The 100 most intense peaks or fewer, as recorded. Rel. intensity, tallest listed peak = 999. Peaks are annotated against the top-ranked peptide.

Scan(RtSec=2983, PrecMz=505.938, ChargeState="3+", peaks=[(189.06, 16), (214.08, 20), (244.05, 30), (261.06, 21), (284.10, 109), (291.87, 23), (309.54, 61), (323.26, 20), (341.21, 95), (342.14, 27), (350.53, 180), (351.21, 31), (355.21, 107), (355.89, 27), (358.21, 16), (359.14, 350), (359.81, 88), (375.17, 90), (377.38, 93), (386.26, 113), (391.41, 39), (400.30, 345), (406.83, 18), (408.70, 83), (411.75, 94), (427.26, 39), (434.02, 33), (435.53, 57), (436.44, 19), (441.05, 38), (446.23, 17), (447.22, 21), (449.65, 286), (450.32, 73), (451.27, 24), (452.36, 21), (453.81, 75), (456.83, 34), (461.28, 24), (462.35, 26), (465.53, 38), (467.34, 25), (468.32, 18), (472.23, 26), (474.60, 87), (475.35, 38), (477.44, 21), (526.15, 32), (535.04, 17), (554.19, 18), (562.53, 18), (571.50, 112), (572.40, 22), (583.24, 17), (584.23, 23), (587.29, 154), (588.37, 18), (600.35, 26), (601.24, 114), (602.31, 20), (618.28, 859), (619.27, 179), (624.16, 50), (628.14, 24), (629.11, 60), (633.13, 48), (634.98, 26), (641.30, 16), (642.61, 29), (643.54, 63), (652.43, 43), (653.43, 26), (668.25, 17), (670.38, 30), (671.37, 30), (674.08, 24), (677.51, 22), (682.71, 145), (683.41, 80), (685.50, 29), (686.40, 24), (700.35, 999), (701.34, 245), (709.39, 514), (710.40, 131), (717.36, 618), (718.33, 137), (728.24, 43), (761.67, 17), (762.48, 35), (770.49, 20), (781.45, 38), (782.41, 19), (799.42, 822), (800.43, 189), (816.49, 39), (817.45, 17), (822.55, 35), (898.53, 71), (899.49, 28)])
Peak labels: y2 +NK = 261.06 | y3 +N = 375.17 | y5 +NE = 618.28 | y6 +V = 717.36 | y7 +V = 816.49 | y7^2+ = 408.70 | b4 = 472.23 | b5 +D = 587.29 | b6 +L = 700.35 | b7 +V = 799.42 | b7^2+ = 400.30 | b8 +V = 898.53 | b8^2+ = 449.65 | b10^2+ +NE = 571.50 | y5-NH3 = 601.24 | b3-H2O = 341.21 | b7-H2O = 781.45 | b3 or y6^2+ = 359.14 | b5 isotope = 588.37 | y5-NH3 isotope = 602.31 | y5 isotope = 619.27 | b6 isotope = 701.34 | y6 isotope = 718.33 | b7 isotope = 800.43 | y7 isotope = 817.45 | b8 isotope = 899.49
Best candidate: KETLDLVVNENNK
Certainty: near certain, 99%
Mods: none
Share of listed intensity explained: 62%
Cleavages seen: 7 of 12
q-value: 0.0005
Protein: Uncharacterized protein (mhp385, Q600R9)
Taxon: Mesomycoplasma hyopneumoniae
Neutral mass: 1514.792 Da
Order not shown by the fragments: K1-L4, N9-E10, N12-K13

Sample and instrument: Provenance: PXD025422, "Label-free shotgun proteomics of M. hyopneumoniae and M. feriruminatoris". The study covers Mesomycoplasma hyopneumoniae 232 and Mycoplasma feriruminatoris. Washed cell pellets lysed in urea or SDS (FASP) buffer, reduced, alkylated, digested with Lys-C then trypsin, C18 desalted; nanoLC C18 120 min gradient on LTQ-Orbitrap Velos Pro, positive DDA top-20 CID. Digestion was done with trypsin. Tandem mass spectra were obtained on LTQ Orbitrap Velos by means of CID fragmentation. Fragment m/z values are accurate only to about 0.5.